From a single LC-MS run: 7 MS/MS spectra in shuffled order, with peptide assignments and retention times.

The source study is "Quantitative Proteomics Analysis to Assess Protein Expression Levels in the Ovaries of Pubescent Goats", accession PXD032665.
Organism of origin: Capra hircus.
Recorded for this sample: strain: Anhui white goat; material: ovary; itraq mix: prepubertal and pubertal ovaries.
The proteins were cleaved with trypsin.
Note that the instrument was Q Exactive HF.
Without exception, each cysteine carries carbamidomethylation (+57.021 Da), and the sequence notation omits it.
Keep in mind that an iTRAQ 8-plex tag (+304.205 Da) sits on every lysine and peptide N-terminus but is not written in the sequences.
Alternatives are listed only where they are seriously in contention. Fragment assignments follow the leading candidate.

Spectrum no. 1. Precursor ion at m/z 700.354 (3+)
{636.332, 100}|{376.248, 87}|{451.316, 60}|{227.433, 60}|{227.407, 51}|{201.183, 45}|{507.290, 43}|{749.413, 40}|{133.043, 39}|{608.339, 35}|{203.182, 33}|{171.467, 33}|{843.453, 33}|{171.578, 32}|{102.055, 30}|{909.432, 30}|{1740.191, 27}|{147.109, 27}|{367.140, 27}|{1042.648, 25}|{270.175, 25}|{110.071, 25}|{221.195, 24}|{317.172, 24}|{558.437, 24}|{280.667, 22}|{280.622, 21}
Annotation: 102.06 is immonium E, 133.04 is immonium C(cam), 376.25 is b1, 451.32 is y1, 507.29 is b2, 608.34 is a3, 636.33 is b3, 749.41 is b4, 843.45 is y4, 909.43 is b5
Suggested sequence: AMELCEFAFNMK
Match probability: 99%
Elution time: 55.5 minutes

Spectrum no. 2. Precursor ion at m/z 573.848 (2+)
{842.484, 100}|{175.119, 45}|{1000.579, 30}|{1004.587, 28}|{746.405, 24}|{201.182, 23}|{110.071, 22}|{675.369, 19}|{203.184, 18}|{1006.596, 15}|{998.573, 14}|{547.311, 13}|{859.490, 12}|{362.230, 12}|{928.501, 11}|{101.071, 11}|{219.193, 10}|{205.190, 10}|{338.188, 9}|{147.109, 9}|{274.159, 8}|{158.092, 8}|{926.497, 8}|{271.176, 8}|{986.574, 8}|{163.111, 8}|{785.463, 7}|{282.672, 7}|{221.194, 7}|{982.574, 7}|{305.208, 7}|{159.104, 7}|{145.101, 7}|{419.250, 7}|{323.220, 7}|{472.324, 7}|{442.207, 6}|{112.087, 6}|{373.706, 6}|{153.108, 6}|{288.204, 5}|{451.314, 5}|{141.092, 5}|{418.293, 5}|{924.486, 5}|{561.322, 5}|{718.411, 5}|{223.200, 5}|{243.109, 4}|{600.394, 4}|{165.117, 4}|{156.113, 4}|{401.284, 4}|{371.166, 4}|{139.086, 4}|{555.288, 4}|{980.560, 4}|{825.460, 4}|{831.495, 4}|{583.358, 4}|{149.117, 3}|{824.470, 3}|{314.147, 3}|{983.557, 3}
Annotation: 101.07 is immonium Q, 112.09 is immonium R-NH3, 158.09 is y1-NH3, 175.12 is y1, 271.18 is y2-NH3, 288.20 is y2, 305.21 is whole tag, 314.15 is int(GQQ), 362.23 is b1, 401.28 is y3, 419.25 is b2, 472.32 is y4, 547.31 is b3, 583.36 is y5-NH3, 600.39 is y5, 675.37 is b4, 718.41 is a5, 746.41 is b5, 785.46 is y7, 831.50 is a6, 842.48 is b6-NH3, 859.49 is b6
Suggested sequence: GGQQALLR
Match probability: 99%
Elution time: 26.9 minutes

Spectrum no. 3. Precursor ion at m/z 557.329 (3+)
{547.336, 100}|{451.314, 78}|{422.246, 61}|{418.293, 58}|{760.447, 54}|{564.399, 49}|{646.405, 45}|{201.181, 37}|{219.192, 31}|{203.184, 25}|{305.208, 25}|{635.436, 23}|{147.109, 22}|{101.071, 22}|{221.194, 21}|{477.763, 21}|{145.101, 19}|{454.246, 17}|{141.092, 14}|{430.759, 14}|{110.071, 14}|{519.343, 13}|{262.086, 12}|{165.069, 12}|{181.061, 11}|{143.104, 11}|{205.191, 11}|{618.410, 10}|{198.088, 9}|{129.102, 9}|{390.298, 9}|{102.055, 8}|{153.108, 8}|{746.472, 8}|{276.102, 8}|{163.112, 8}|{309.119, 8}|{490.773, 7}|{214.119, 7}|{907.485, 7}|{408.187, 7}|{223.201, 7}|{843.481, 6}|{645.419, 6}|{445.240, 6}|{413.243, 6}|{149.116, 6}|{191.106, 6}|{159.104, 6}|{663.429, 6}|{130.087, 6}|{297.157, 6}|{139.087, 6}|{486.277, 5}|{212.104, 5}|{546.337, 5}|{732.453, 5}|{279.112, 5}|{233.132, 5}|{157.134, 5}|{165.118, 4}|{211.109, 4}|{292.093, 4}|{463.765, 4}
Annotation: 101.07 is immonium Q, 102.06 is immonium E, 214.12 is int(VN), 262.09 is int(NM[Oxidation]), 276.10 is int(M[Oxidation]Q), 305.21 is whole tag, 390.30 is a1, 418.29 is b1, 451.31 is y1, 519.34 is a2, 547.34 is b2, 564.40 is y2, 618.41 is a3, 635.44 is y3, 646.41 is b3, 732.45 is a4, 746.47 is y4-NH3, 760.45 is b4, 843.48 is b5-CH4SO, 907.49 is b5
Suggested sequence: LEVNM[Oxidation]QALK
Match probability: 99%
Elution time: 36.0 minutes

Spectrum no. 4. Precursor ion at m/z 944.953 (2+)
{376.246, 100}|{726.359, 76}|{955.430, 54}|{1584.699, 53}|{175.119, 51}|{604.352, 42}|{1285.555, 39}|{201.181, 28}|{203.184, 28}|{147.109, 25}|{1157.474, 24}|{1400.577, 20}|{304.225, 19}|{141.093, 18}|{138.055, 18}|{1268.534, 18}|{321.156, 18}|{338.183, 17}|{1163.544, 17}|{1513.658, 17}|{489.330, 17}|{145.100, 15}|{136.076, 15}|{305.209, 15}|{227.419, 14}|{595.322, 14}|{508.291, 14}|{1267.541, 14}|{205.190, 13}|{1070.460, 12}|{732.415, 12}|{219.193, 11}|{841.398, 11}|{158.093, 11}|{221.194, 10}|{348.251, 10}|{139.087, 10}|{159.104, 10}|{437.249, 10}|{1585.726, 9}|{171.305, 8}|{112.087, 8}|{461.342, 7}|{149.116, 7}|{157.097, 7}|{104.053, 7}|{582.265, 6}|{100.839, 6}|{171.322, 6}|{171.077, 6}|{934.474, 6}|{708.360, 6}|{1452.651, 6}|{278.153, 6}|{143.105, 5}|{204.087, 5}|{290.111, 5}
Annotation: 104.05 is immonium M, 112.09 is immonium R-NH3, 136.08 is immonium Y, 158.09 is y1-NH3, 175.12 is y1, 321.16 is y2-NH3, 338.18 is y2, 348.25 is a1, 376.25 is b1, 437.25 is y3, 461.34 is a2, 489.33 is b2, 508.29 is y4, 595.32 is y5, 604.35 is b3, 708.36 is y6-H2O, 726.36 is y6, 732.42 is b4, 841.40 is y7, 934.47 is b6, 955.43 is y8, 1070.46 is y9, 1157.47 is y10, 1163.54 is b8, 1267.54 is y11-H2O, 1268.53 is y11-NH3, 1285.56 is y11, 1400.58 is y12, 1452.65 is b11, 1513.66 is y13
Suggested sequence: ALDQSDNDMSAVYR
Match probability: 99%
Elution time: 36.2 minutes

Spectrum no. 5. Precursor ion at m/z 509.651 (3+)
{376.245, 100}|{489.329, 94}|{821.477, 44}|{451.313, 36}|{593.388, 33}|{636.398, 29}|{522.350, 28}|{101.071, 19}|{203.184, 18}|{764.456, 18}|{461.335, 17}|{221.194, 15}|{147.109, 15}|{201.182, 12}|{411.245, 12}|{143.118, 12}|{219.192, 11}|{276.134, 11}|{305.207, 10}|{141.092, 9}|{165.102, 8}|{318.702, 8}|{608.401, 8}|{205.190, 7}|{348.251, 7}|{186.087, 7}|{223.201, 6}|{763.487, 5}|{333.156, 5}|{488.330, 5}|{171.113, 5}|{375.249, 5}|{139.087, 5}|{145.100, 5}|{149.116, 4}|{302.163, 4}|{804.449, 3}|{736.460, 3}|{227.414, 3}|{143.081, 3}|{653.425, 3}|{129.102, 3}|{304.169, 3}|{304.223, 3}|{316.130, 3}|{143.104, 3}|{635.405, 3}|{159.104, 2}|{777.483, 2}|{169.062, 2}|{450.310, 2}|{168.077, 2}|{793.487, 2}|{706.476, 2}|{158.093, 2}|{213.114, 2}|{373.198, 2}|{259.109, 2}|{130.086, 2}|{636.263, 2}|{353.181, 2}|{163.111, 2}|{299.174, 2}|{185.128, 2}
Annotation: 101.07 is immonium Q, 143.08 is int(AA), 143.12 is int(GI-CO), 171.11 is int(GI), 185.13 is int(IA), 186.09 is int(QG), 276.13 is int(FQ), 305.21 is whole tag, 333.16 is int(FQG), 348.25 is a1, 376.25 is b1, 451.31 is y1, 461.34 is a2, 489.33 is b2, 522.35 is y2, 593.39 is y3, 608.40 is a3, 636.40 is b3, 706.48 is y4, 736.46 is a4, 763.49 is y5, 764.46 is b4, 804.45 is b5-NH3, 821.48 is b5
Suggested sequence: AIFQGIAAK
Match probability: 99%
Elution time: 43.8 minutes

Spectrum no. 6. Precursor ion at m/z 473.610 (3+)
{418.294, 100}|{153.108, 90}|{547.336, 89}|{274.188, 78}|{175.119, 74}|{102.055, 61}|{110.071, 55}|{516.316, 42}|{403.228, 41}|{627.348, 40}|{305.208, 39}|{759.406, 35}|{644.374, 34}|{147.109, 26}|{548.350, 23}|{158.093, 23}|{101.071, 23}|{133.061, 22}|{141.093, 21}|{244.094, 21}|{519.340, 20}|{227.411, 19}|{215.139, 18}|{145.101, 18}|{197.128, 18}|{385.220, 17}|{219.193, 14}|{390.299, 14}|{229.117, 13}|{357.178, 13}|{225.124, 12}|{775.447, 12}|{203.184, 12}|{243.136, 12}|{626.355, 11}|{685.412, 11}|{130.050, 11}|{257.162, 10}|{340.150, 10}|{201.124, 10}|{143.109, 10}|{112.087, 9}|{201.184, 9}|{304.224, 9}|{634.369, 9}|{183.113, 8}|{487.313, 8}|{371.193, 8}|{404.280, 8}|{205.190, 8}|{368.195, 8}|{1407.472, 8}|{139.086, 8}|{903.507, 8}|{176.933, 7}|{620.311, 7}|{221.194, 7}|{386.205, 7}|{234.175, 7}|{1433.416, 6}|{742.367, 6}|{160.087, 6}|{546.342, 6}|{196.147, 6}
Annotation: 101.07 is immonium Q, 102.06 is immonium E, 112.09 is immonium R-NH3, 158.09 is y1-NH3, 175.12 is y1, 201.12 is int(LD-CO), 215.14 is int(EL-CO), 225.12 is int(EL-H2O), 229.12 is int(LD), 243.14 is int(EL), 244.09 is int(DQ), 257.16 is y2-NH3, 274.19 is y2, 357.18 is int(LDQ), 371.19 is y6-H2O^2+, 385.22 is y3-H2O, 386.21 is y3-NH3, 390.30 is a1, 403.23 is y3, 418.29 is b1, 516.32 is y4, 519.34 is a2, 547.34 is b2, 626.36 is y5-H2O, 627.35 is y5-NH3, 644.37 is y5, 742.37 is y6-NH3, 759.41 is y6, 775.45 is b4, 903.51 is b5
Suggested sequence: LELDQLEVR
Match probability: 99%
Elution time: 45.5 minutes

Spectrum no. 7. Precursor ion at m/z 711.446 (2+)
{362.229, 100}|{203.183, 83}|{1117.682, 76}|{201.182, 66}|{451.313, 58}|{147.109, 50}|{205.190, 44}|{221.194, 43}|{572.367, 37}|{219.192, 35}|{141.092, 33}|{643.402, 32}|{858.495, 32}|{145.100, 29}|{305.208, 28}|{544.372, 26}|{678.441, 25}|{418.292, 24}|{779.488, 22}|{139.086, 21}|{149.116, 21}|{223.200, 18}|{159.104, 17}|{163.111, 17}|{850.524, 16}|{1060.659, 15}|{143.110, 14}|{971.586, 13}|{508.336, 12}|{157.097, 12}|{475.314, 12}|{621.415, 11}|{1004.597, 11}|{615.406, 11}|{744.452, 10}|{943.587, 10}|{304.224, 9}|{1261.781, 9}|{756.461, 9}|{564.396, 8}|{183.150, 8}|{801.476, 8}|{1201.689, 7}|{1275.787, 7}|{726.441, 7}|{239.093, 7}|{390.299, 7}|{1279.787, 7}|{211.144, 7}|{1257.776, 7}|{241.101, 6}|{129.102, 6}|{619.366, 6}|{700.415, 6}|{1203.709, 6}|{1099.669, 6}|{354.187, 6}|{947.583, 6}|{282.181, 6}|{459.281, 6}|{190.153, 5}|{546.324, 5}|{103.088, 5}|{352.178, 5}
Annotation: 282.18 is int(PLA), 362.23 is b1, 451.31 is y1, 459.28 is b2, 544.37 is a3, 564.40 is y2, 572.37 is b3, 615.41 is a4, 621.42 is y3, 643.40 is b4, 678.44 is y4, 726.44 is b5-H2O, 744.45 is b5, 779.49 is y5, 801.48 is b6, 850.52 is y6, 858.50 is b7, 943.59 is a8, 971.59 is b8, 1060.66 is y8
Suggested sequence: GPLATGGIK
Match probability: 99%
Elution time: 33.8 minutes